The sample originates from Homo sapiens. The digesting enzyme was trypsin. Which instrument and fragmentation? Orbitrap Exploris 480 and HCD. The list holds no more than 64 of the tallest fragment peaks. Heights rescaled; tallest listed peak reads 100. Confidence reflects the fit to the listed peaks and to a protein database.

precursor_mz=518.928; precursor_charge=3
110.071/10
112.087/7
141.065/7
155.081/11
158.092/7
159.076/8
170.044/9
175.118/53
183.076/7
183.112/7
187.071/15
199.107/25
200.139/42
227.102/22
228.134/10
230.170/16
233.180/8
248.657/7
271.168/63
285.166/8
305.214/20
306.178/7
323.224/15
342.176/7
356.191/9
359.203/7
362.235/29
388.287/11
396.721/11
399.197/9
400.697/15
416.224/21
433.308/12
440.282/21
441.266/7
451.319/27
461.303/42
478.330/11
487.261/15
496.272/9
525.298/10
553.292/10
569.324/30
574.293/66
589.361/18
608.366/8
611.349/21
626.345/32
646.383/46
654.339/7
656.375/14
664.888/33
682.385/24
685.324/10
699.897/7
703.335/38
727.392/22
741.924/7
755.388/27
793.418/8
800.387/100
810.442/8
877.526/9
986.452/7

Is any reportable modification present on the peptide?
Reportable modification: yes; a TMTpro tag on the N-terminus.

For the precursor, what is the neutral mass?
By the relation M = (m/z − 1.00728) × 3, M is 1553.762 Da.

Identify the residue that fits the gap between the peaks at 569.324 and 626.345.
Difference 57.021, in line with glycine (G) (residue mass 57.021).

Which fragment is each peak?
y8 = 800.387; y6 = 574.293; y1 = 175.118; y7 = 703.335; b3 = 626.345; b2 = 569.324; b4 = 755.388; a4 = 727.392; y4 = 416.224; cleaved tag = 305.214; y8++ = 400.697; y5 = 487.261; y7-H2O = 685.324; y4-NH3 = 399.197; y3 = 359.203; Imm-R-NH3 = 112.087; y10 = 986.452; y3-NH3 = 342.176; y1-NH3 = 158.092

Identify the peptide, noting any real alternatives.
(tmtpro)-TYGEPESAGPSR (0.99)

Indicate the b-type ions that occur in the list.
b2, b3 and b4.

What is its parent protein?
Emerin (EMD, P50402), residues 104 to 115.

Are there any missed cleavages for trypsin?
No site was missed.

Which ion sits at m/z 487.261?
What appears at m/z 487.261 is y5, namely the last 5 residues (AGPSR), charge 1+.